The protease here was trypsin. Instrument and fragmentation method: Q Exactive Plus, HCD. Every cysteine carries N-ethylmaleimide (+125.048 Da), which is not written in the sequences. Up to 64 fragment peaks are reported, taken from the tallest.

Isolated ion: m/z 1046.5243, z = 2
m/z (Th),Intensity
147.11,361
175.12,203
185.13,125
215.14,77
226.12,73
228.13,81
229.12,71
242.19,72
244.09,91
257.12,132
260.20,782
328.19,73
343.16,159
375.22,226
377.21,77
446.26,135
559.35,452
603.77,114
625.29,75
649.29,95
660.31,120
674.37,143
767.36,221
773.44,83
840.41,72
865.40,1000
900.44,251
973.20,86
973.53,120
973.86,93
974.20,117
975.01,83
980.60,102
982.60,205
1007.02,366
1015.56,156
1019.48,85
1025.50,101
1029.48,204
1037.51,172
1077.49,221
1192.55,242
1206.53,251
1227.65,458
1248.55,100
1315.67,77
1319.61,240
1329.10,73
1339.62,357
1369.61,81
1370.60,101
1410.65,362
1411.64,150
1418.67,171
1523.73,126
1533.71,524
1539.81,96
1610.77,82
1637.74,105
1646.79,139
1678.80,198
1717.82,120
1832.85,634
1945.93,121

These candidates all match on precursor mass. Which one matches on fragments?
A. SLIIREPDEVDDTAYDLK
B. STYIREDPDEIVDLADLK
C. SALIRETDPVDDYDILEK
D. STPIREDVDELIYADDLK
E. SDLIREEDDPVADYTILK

STYIREDPDEIVDLADLK, option B. b and y ion matches: 6 for A, 22 for B, 2 for C, 6 for D and 4 for E.

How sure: confident, 99%
Fragment assignments:
y1 147.11
LA internal 185.13
DL internal 229.12
y2-H2O 242.19
y2 260.20
IVD internal 328.19
y3 375.22
y4 446.26
y5 559.35
b10^2+ 603.77
b11^2+ 660.31
y6 674.37
b13^2+ 767.36
y7 773.44
b7 865.40
y9 1015.56
p-H2O^2+ 1037.51
b9 1077.49
b10 1206.53
y11 1227.65
b11 1319.61
b12 1418.67
b13 1533.71
y14-NH3 1610.77
b14 1646.79
b15 1717.82
b16 1832.85
b17 1945.93